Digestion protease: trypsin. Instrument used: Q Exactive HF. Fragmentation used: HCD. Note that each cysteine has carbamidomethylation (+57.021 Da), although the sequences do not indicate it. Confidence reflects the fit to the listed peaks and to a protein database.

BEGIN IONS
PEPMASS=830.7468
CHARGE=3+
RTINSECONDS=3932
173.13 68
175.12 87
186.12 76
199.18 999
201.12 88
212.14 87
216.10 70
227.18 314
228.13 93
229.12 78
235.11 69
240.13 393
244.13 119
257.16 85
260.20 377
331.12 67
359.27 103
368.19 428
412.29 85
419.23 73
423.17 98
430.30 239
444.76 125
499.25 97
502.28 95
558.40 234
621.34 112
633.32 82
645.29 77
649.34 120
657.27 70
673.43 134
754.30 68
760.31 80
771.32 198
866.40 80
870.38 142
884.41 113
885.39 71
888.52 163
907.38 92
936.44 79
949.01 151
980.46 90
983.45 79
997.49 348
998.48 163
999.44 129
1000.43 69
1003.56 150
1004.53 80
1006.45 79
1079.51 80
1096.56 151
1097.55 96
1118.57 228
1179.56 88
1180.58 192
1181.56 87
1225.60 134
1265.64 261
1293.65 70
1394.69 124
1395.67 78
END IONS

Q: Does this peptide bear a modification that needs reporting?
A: No, none to report.

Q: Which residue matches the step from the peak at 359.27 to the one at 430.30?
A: Between the peaks lies a gap of 71.03, matching alanine (A), for which the residue mass is 71.04.

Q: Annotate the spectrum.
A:
- 260.20: y2+ +LK
- 359.27: y3+ +V
- 430.30: y4+ +A
- 558.40: y5+ +K
- 673.43: y6+ +D
- 888.52: y8+ +SQ
- 444.76: y8++
- 1003.56: y9+ +D
- 502.28: y9++
- 1118.57: y10+ +D
- 1265.64: y11+ +F
- 633.32: y11++
- 1394.69: y12+ +E
- 227.18: b2+ +II
- 649.34: b6+
- 997.49: b9+ +SFN
- 499.25: b9++
- 1096.56: b10+ +V
- 1225.60: b11+ +E
- 412.29: y4-H2O+
- 1180.58: y21-NH3++
- 980.46: b9-NH3+
- 199.18: a2+
- 201.12: internal-VE-CO
- 216.10: internal-SQ
- 228.13: internal-IN
- 229.12: internal-VE
- 235.11: internal-SF
- 244.13: internal-DK
- 331.12: internal-DSQ
- 423.17: internal-NNGH

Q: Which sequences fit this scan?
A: IINNGHSFNVEFDDSQDKAVLK
Posterior probability: 0.99

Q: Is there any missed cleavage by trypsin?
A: Yes; the enzyme missed 1, after K18.